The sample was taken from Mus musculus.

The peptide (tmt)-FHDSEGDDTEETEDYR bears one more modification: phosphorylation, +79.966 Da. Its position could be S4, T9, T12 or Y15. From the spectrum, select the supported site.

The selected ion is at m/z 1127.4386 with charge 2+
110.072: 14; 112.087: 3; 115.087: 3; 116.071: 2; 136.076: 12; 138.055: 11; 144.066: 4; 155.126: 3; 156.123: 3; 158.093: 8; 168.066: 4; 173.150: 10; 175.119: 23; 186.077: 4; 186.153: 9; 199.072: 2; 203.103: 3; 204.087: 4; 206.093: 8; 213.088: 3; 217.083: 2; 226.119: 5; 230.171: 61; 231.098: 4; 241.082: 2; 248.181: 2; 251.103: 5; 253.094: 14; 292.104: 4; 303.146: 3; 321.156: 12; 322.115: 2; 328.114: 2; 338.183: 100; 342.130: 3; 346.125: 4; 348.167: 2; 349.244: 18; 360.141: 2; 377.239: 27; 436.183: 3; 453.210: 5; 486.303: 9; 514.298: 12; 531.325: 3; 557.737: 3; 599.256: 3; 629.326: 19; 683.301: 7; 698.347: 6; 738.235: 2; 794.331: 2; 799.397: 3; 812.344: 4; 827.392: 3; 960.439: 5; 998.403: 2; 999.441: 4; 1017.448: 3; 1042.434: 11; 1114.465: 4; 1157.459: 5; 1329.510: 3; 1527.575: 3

There is a fit between y(8)+ at 1042.434, y(9)+ at 1157.459 and y(11)+ at 1329.510 and S4, and none between y(8)+ at 1042.434, y(9)+ at 1157.459 and y(11)+ at 1329.510 and T9. With the modification on S4 there is a fit to y(5)+ at 683.301, y(8)+ at 1042.434 and y(9)+ at 1157.459; with it on T12 there is not. S4 fits y(2)+ at 338.183, y(5)+ at 683.301 and y(8)+ at 1042.434; the alternative, Y15, fails to. The modification is located at S4, i.e. (tmt)-FHDS(ph)EGDDTEETEDYR.

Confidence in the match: confident
Ions assigned:
  110.072 imm(H)
  112.087 imm(R-NH3)
  136.076 imm(Y)
  158.093 y(1)-NH3+
  175.119 y(1)+
  199.072 internal DT-H2O
  203.103 internal TE-CO
  213.088 internal TE-H2O
  217.083 internal DT
  230.171 whole tag
  231.098 internal TE
  253.094 internal HD
  321.156 y(2)-NH3+
  328.114 internal DTE-H2O
  338.183 y(2)+
  342.130 internal TEE-H2O
  346.125 internal DTE
  349.244 a(1)+
  360.141 internal TEE
  377.239 b(1)+
  436.183 y(3)-NH3+
  453.210 y(3)+
  486.303 a(2)+
  514.298 b(2)+
  557.737 b(8)-H3PO4++
  629.326 b(3)+
  683.301 y(5)+
  698.347 b(4)-H3PO4+
  794.331 y(6)-H2O+
  812.344 y(6)+
  827.392 b(5)-H3PO4+
  999.441 b(7)-H3PO4+
  1042.434 y(8)+
  1114.465 b(8)-H3PO4+
  1157.459 y(9)+
  1329.510 y(11)+
  1527.575 y(13)-H3PO4+